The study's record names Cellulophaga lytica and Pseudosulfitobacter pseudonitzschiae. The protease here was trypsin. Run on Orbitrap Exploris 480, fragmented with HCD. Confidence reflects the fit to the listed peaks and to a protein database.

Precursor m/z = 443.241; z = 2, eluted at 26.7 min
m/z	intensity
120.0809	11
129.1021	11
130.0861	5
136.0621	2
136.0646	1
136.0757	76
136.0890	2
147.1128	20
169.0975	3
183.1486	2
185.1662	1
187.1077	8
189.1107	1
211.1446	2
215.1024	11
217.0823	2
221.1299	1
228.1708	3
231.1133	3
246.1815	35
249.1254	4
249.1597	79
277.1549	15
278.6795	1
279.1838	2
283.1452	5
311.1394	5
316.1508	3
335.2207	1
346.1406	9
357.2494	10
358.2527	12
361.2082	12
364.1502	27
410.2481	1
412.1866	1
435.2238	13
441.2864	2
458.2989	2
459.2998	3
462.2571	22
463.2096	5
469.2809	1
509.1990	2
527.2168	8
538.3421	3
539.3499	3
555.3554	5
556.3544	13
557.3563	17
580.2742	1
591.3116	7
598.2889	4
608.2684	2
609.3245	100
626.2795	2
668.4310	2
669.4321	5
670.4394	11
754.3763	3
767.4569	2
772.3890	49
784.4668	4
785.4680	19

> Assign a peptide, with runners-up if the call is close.
LYFTDVK
Match confidence: secure
Other candidates: none in contention

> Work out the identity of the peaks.
120.0809 [immonium F]; 129.1021 [y1-H2O]; 130.0861 [y1-NH3]; 136.0757 [immonium Y]; 147.1128 [y1]; 187.1077 [DV-CO internal]; 215.1024 [DV internal]; 217.0823 [TD internal]; 221.1299 [FT-CO internal]; 228.1708 [y2-H2O]; 231.1133 [FT-H2O internal]; 246.1815 [y2]; 249.1254 [FT internal]; 249.1597 [a2]; 277.1549 [b2]; 283.1452 [YF-CO internal]; 311.1394 [YF internal]; 316.1508 [TDV internal]; 346.1406 [FTD-H2O internal]; 361.2082 [y3]; 364.1502 [FTD internal]; 412.1866 [YFT internal]; 462.2571 [y4]; 527.2168 [YFTD internal]; 591.3116 [y5-H2O]; 609.3245 [y5]; 754.3763 [y6-H2O]; 772.3890 [y6]